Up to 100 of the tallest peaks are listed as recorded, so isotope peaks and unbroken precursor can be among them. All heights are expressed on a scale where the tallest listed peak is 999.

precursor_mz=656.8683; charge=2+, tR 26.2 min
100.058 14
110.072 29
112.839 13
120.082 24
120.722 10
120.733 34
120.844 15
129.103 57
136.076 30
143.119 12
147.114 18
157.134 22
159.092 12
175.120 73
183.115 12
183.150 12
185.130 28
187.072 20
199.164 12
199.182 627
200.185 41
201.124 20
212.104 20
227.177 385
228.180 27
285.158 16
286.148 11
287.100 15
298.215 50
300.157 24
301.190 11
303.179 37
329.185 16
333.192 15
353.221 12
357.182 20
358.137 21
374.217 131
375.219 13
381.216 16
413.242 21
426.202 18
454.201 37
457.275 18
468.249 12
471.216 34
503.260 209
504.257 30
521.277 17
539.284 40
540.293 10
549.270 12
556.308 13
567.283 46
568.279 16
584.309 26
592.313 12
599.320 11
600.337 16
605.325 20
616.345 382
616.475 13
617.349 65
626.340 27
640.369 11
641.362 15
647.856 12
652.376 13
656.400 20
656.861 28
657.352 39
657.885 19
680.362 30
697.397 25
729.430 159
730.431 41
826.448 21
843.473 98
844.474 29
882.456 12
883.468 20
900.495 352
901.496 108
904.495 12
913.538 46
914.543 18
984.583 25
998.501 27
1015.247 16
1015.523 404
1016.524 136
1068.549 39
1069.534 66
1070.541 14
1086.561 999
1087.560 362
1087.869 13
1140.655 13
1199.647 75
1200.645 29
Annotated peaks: 175.12 y1 +R | 303.18 y2 +Q | 374.22 y3 +A | 503.26 y4 +E | 616.35 y5 +L | 729.43 y6 +L | 843.47 y7 +N | 900.50 y8 +G | 1015.52 y9 +D | 1086.56 y10 +A | 1199.65 y11 +L | 227.18 b2 +LL | 298.22 b3 +A | 413.24 b4 +D | 584.31 b6 +GN | 697.40 b7 +L | 599.32 y5-NH3 | 826.45 y7-NH3 | 883.47 y8-NH3 | 998.50 y9-NH3 | 1068.55 y10-H2O | 1069.53 y10-NH3 | 567.28 b6-NH3 | 680.36 b7-NH3 | 199.18 a2 | 157.13 int. LA-CO | 185.13 int. LA | 187.07 int. AD | 285.16 int. GNL | 287.10 int. DGN | 300.16 int. LAD | 357.18 int. LADG | 358.14 int. ADGN | 200.19 a2+i | 228.18 b2+i | 375.22 y3+i | 617.35 y5+i | 730.43 y6+i | 844.47 y7+i | 901.50 y8+i | 1016.52 y9+i | 1070.54 y10-NH3+i | 1087.56 y10+i | 1200.65 y11+i
Putative IDs:
1. LLADGNLLEAQR (0.99)
Mods: none
Matched intensity: 83%
Precursor neutral mass: 1311.722 Da

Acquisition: Experimental condition: material: cells; genotype: wild type; treatment: electron donor: ethanol; dose: 20 mM; medium: sulfate basal medium with cobalt and vitamin B12; time: mid-exponential phase. Digested with trypsin. The spectra come from Orbitrap Exploris 480, and fragmentation was by HCD.